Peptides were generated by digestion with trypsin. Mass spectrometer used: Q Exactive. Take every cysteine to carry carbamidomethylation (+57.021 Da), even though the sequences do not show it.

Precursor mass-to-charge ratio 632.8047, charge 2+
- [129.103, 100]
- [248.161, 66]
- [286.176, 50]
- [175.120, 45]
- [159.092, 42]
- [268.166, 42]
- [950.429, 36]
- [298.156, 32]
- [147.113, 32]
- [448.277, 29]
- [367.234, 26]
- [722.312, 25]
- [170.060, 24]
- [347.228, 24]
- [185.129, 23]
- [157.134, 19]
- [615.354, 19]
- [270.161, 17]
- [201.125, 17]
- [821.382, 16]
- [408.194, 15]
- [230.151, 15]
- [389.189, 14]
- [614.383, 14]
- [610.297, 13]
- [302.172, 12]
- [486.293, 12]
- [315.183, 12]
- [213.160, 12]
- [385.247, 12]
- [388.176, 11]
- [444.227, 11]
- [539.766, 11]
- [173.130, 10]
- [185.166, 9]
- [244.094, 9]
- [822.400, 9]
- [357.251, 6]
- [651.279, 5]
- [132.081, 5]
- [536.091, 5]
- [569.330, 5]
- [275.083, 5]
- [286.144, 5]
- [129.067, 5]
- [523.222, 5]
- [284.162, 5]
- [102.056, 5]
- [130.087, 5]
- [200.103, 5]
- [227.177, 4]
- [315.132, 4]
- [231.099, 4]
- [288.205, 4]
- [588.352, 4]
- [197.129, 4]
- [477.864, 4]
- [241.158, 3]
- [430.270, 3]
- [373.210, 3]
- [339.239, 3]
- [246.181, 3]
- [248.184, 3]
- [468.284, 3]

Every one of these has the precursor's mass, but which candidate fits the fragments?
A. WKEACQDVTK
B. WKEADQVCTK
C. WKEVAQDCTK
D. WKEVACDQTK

C, sequence WKEVAQDCTK. How many b and y ions does each candidate match? 8 for A, 8 for B, 11 for C and 9 for D.

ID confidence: 0.99
Fragment assignments: 147.11 = y1, 248.16 = y2, 408.19 = y3, 523.22 = y4, 651.28 = y5, 722.31 = y6, 821.38 = y7, 950.43 = y8, 539.77 = y9^2, 315.18 = b2, 444.23 = b3, 129.10 = y1-H2O, 130.09 = y1-NH3, 230.15 = y2-H2O, 298.16 = b2-NH3, 315.13 = int. AQD, 102.06 = immonium E, 159.09 = immonium W